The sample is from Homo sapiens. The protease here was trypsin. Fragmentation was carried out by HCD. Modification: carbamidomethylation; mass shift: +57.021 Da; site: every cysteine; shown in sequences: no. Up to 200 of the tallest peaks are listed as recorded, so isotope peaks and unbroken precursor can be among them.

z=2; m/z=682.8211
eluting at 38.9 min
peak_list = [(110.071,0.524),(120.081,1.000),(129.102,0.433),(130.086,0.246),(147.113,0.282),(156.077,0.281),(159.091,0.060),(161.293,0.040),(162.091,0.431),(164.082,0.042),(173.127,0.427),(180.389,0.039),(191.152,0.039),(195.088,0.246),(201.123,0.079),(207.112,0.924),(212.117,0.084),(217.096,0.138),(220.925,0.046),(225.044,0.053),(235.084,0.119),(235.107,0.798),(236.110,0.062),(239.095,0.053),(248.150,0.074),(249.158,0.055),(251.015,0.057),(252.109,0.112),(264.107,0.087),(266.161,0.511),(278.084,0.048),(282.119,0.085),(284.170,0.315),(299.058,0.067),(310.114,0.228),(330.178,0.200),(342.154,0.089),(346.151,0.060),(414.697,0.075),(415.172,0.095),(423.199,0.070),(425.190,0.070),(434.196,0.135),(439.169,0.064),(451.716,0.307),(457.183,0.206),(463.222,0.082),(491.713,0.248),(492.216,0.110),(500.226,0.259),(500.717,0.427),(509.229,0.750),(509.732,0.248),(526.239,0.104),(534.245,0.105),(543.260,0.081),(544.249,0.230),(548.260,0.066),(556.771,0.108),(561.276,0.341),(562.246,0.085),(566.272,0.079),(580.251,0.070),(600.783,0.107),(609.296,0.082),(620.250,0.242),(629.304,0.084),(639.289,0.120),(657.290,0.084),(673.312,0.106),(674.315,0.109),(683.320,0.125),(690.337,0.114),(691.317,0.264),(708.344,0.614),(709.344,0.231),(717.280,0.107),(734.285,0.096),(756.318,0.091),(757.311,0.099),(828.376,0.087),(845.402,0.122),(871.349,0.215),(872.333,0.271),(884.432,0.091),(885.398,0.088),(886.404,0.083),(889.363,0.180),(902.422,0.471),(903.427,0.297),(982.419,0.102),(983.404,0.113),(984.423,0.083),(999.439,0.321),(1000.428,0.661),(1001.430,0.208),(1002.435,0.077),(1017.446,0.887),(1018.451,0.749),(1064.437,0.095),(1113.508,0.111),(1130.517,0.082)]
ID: FSIN[Deamidated]GHFYNHK
Assignment confidence: firm, 99%
Alternatives: none close
Elemental formula: C64H85N17O17; Share of listed intensity explained: 71%; Bond coverage: 8 of 10; Residues the ladder does not order: F1-S2, Y8-N9
Peak annotations: 147.113 -> y1, 284.170 -> y2, 561.276 -> y4, 708.344 -> y5, 845.402 -> y6, 423.199 -> y6++, 902.422 -> y7, 451.716 -> y7++, 1017.446 -> y8, 509.229 -> y8++, 235.107 -> b2, 463.222 -> b4, 657.290 -> b6, 129.102 -> y1-H2O, 130.086 -> y1-NH3, 266.161 -> y2-H2O, 544.249 -> y4-NH3, 691.317 -> y5-NH3, 828.376 -> y6-NH3, 414.697 -> y6-NH3++, 885.398 -> y7-NH3, 1000.428 -> y8-NH3, 500.717 -> y8-NH3++, 1113.508 -> y9-NH3, 217.096 -> b2-H2O, 330.178 -> b3-H2O, 639.289 -> b6-H2O, 1064.437 -> b9-NH3, 207.112 -> a2, 629.304 -> a6, 674.315 -> precursor-NH3++, 173.127 -> int. SI-CO, 195.088 -> int. GH, 201.123 -> int. SI, 252.109 -> int. NH, 310.114 -> int. N[Deamidated]GH, 342.154 -> int. GHF, 415.172 -> int. YNH, 457.183 -> int. N[Deamidated]GHF, 110.071 -> H immonium, 120.081 -> F immonium, 236.110 -> b2 13C, 509.732 -> y8++ 13C, 709.344 -> y5 13C, 886.404 -> y7-NH3 13C, 903.427 -> y7 13C, 1001.430 -> y8-NH3 13C, 1002.435 -> y8-NH3 13C2, 1018.451 -> y8 13C